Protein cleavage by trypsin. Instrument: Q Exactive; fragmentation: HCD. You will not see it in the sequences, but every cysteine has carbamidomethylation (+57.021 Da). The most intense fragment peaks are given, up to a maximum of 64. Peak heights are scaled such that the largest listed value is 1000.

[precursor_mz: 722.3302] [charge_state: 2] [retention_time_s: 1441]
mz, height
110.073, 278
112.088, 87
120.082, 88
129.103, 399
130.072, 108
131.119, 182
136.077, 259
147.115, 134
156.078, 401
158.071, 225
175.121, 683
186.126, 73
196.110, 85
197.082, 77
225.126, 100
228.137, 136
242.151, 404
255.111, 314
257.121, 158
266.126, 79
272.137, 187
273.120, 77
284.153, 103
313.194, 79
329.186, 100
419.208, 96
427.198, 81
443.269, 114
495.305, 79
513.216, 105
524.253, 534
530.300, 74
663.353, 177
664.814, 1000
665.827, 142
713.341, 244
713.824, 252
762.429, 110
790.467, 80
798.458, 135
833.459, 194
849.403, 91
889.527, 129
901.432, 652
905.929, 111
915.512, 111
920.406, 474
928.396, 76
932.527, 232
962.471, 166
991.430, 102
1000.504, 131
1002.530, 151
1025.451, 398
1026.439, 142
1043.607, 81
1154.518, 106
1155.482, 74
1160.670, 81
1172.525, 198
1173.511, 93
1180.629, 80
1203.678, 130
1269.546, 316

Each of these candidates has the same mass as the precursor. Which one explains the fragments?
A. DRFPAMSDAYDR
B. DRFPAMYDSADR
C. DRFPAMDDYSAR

A, that is, DRFPAMSDAYDR.

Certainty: 99%
Ions assigned:
112.088: immonium R-NH3
120.082: immonium F
136.077: immonium Y
175.121: y1
255.111: b2-NH3
272.137: b2
273.120: y2-NH3
419.208: b3
524.253: y4
664.814: y11²⁺
713.824: parent-NH3²⁺
920.406: b8
928.396: y8
991.430: b9
1025.451: y9
1154.518: b10
1155.482: y10-NH3
1172.525: y10
1269.546: b11